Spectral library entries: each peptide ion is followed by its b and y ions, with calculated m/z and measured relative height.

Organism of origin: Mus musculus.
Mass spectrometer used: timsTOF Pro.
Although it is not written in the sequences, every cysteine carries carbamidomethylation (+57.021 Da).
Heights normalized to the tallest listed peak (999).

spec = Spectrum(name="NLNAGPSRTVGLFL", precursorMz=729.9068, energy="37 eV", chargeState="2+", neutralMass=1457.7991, mzs=np.array([342.177, 413.214, 470.236, 548.344, 805.493, 810.422, 911.469, 989.578, 1010.538, 1046.599, 1067.559]), intensities=np.array([390, 608, 636, 309, 390, 173, 999, 726, 200, 718, 445]), annotation=["b3", "b4", "b5", "y5", "y7", "b8", "b9", "y9", "b10", "y10", "b11"])

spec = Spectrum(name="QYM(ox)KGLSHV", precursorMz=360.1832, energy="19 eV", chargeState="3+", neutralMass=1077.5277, mzs=np.array([320.692, 342.177, 394.210, 455.261, 475.742, 481.232, 512.283, 624.281, 640.378, 787.413, 824.397]), intensities=np.array([934, 727, 999, 771, 771, 706, 793, 500, 304, 423, 576]), annotation=["y6²⁺", "y3", "y7²⁺", "y4", "y8²⁺", "b8²⁺", "y5", "b5", "y6", "y7", "b7"])

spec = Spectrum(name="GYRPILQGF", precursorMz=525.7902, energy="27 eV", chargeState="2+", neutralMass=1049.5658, mzs=np.array([351.166, 377.193, 464.250, 474.246, 587.330, 674.387, 700.414, 828.473, 830.488, 885.494]), intensities=np.array([142, 446, 152, 321, 999, 176, 802, 584, 508, 194]), annotation=["y3", "b3", "y4", "b4", "b5", "y6", "b6", "b7", "y7", "b8"])

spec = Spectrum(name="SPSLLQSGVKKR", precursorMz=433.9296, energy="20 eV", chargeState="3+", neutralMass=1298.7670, mzs=np.array([337.719, 385.208, 431.309, 458.290, 514.832, 530.377, 558.348, 563.335, 587.399, 606.875, 674.431, 802.489, 869.473, 915.573]), intensities=np.array([271, 172, 129, 263, 534, 276, 999, 95, 202, 336, 370, 172, 99, 194]), annotation=["y6²⁺", "b4", "y3", "y8²⁺", "y9²⁺", "y4", "y10²⁺", "b11²⁺", "y5", "y11²⁺", "y6", "y7", "b9", "y8"])

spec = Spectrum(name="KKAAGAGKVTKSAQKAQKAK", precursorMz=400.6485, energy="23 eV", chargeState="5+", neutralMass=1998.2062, mzs=np.array([328.234, 346.245, 356.727, 399.271, 401.251, 436.769, 456.293, 474.303, 480.285, 520.832, 527.330, 544.333, 545.341, 564.348, 584.352, 594.857, 599.867, 644.391, 663.896, 673.436, 712.446, 727.944, 736.949, 801.494, 872.531, 912.562, 959.563]), intensities=np.array([242, 370, 242, 163, 405, 224, 255, 246, 642, 229, 312, 295, 986, 409, 233, 405, 339, 999, 365, 374, 224, 304, 207, 198, 88, 114, 277]), annotation=["b3", "y3", "b8²⁺", "b4", "y7²⁺", "y8²⁺", "b5", "y4", "y9²⁺", "b11²⁺", "b6", "y10²⁺", "y5", "b12²⁺", "b7", "y11²⁺", "b13²⁺", "y12²⁺", "b14²⁺", "y6", "b8", "b15²⁺", "y14²⁺", "y7", "y8", "b10", "y9"])

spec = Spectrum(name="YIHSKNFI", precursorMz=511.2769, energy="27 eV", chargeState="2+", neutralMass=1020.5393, mzs=np.array([393.213, 414.214, 501.246, 521.308, 608.340, 629.341, 743.383, 745.399, 858.483, 890.452]), intensities=np.array([78, 152, 105, 109, 271, 133, 190, 999, 150, 136]), annotation=["y3", "b3", "b4", "y4", "y5", "b5", "b6", "y6", "y7", "b7"])

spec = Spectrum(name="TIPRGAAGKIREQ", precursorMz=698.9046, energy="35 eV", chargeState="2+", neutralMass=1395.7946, mzs=np.array([468.293, 525.314, 667.389, 673.399, 724.410, 801.458, 852.505, 872.495, 929.516, 965.589]), intensities=np.array([999, 206, 676, 196, 725, 470, 588, 206, 578, 235]), annotation=["b4", "b5", "b7", "y5", "b8", "y7", "b9", "y8", "y9", "b10"])

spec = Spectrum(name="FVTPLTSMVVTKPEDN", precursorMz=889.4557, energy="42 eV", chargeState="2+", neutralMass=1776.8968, mzs=np.array([348.192, 445.245, 474.183, 558.329, 602.278, 659.376, 703.326, 746.408, 802.394, 877.449, 901.463, 976.517, 1032.503, 1075.586]), intensities=np.array([734, 594, 708, 341, 999, 759, 266, 253, 708, 809, 506, 266, 619, 594]), annotation=["b3", "b4", "y4", "b5", "y5", "b6", "y6", "b7", "y7", "b8", "y8", "b9", "y9", "b10"])

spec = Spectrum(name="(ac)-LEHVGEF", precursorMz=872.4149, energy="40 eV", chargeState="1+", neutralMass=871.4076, mzs=np.array([295.129, 352.150, 422.203, 451.219, 521.272, 578.293, 707.336]), intensities=np.array([844, 453, 937, 618, 999, 814, 906]), annotation=["y2", "y3", "b3", "y4", "b4", "b5", "b6"])

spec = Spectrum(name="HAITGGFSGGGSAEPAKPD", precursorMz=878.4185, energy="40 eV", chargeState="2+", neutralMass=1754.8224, mzs=np.array([322.187, 359.193, 423.235, 480.257, 527.282, 537.278, 656.325, 684.346, 771.378, 814.394, 942.443, 985.458, 1029.475, 1100.512]), intensities=np.array([632, 907, 651, 532, 999, 486, 412, 715, 202, 385, 247, 358, 101, 92]), annotation=["b3", "y3", "b4", "b5", "y5", "b6", "y6", "b7", "b8", "y8", "b11", "y11", "b12", "b13"])

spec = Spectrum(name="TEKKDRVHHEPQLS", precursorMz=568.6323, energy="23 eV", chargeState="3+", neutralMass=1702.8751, mzs=np.array([444.245, 551.791, 609.305, 630.826, 673.352, 679.352, 737.400, 743.381, 758.416, 799.924, 857.484, 994.543]), intensities=np.array([568, 764, 568, 931, 477, 401, 386, 999, 265, 272, 492, 166]), annotation=["y4", "y9²⁺", "y10²⁺", "b10²⁺", "y11²⁺", "b11²⁺", "y12²⁺", "b12²⁺", "b6", "b13²⁺", "b7", "b8"])

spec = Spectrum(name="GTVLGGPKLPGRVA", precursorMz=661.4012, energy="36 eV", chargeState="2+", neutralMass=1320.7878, mzs=np.array([371.229, 402.246, 485.272, 499.299, 612.383, 710.420, 740.478, 823.504, 837.531, 894.552, 951.573, 1064.657]), intensities=np.array([419, 361, 371, 999, 847, 504, 457, 409, 447, 438, 866, 590]), annotation=["b4", "y4", "b6", "y5", "y6", "b8", "y7", "b9", "y8", "y9", "y10", "y11"])

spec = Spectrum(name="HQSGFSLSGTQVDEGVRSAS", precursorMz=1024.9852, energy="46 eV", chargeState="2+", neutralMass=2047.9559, mzs=np.array([353.157, 557.247, 644.279, 705.353, 757.363, 820.380, 844.395, 919.448]), intensities=np.array([999, 262, 674, 662, 637, 587, 325, 325]), annotation=["b3", "b5", "b6", "y7", "b7", "y8", "b8", "y9"])

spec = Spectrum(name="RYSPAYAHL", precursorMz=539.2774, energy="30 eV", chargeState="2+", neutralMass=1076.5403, mzs=np.array([407.204, 503.261, 574.298, 575.294, 671.351, 738.357, 809.394, 946.453]), intensities=np.array([411, 417, 417, 51, 400, 337, 999, 120]), annotation=["b3", "y4", "y5", "b5", "y6", "b6", "b7", "b8"])